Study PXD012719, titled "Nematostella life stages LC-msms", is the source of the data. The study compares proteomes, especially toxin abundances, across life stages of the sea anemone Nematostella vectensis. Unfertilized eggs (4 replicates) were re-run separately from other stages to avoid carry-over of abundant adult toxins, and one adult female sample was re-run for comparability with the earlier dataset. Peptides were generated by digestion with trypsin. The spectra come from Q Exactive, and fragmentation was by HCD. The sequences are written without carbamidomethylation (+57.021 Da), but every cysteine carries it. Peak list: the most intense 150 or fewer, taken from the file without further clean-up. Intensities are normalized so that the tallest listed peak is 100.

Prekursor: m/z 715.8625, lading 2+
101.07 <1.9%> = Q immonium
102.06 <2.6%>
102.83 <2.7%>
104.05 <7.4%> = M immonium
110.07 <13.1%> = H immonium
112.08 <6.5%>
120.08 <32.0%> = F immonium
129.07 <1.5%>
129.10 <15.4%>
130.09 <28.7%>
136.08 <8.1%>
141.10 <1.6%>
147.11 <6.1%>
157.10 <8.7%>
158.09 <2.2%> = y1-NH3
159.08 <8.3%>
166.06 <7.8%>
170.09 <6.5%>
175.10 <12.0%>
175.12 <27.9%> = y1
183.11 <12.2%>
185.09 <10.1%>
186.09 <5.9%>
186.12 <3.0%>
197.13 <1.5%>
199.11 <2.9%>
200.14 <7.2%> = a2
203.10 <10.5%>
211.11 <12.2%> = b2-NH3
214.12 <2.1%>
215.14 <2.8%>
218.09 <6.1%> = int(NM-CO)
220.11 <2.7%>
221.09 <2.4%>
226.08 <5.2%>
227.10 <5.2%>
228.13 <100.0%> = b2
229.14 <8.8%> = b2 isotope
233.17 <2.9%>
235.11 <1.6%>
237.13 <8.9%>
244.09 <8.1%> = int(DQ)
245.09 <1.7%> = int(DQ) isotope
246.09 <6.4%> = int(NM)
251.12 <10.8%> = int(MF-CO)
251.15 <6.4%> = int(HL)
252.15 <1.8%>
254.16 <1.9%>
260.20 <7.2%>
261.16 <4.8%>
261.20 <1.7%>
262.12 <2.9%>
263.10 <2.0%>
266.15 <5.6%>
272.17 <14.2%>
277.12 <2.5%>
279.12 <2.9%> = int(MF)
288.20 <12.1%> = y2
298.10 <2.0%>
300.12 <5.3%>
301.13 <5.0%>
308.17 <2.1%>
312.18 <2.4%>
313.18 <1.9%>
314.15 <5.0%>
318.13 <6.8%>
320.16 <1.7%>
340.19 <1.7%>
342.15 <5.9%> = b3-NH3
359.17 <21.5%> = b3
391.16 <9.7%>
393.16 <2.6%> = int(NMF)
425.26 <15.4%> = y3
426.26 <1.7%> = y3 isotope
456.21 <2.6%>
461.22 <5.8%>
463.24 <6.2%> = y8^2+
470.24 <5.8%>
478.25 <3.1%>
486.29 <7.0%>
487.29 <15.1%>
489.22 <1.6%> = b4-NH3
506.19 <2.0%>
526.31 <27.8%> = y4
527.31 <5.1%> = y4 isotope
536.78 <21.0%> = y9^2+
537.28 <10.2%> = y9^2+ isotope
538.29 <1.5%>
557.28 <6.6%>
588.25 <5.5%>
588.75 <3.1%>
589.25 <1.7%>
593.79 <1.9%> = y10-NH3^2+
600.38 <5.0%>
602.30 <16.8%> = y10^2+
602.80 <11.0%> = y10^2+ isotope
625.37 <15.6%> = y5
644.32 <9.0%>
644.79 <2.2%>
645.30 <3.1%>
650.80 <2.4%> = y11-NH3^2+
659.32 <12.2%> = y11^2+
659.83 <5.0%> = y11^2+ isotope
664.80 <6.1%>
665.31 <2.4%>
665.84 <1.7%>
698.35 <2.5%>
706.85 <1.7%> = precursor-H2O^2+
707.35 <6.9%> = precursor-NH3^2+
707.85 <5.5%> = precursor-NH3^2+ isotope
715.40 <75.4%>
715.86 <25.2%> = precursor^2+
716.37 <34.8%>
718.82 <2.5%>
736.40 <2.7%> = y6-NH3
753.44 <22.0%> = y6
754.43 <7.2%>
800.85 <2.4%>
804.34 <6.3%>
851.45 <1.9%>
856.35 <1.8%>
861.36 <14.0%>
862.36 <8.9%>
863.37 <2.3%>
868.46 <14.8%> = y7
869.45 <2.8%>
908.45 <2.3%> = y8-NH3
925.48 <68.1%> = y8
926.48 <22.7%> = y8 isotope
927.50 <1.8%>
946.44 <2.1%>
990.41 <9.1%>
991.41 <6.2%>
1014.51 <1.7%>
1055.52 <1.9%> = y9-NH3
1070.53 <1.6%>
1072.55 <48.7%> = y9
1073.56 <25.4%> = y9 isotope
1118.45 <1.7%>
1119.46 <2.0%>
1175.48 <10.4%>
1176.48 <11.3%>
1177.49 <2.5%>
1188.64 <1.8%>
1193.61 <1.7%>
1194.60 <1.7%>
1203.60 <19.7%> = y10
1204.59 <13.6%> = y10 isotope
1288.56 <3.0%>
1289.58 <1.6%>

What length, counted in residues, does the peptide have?
12 residues long.

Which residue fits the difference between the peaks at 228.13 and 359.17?
It works out to 131.04, which fits methionine (M) (residue mass 131.04).

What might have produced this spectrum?
LNMFGDQVTHLR (confidence 99%)
Apparently also in the isolation window: TTDFNEFLGQEGCSSGTHR, 3+, precursor 714.98. Ions: b2 203.10, y2 312.18, b3 318.13, y4 470.24, y5 557.28, y7 804.34, y8 861.36, y9 990.41, y11 1175.48